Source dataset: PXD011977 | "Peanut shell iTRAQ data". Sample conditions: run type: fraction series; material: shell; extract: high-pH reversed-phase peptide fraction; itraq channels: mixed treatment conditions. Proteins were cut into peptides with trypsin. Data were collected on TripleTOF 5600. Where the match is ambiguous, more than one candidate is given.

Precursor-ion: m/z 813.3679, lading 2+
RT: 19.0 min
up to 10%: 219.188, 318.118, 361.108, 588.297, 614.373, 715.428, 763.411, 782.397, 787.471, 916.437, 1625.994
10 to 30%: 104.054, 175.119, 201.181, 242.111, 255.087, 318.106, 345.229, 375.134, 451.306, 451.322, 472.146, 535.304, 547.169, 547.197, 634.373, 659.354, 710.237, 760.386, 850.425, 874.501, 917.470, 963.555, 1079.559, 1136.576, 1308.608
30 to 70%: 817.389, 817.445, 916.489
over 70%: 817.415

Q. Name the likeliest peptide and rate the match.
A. (ac)-SGMGDGYVGTAQDAVR, 0.99

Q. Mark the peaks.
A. 104.054 immonium M; 175.119 y1; 318.106 b3; 345.229 y3; 375.134 b4; 472.146 b5-H2O; 659.354 y6; 710.237 b7; 760.386 y7; 817.415 y8; 916.489 y9; 1079.559 y10; 1136.576 y11; 1308.608 y13

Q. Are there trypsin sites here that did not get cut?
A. None present.

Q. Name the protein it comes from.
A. FAM50A/XAP5 C-terminal domain-containing protein (Ahy_B06g080361, A0A444YHW1), residues 2 to 17 (not unique: other genes encoding it, 1).

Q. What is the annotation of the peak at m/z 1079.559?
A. The peak at m/z 1079.559 is y10: the last 10 residues (YVGTAQDAVR), charge 1+.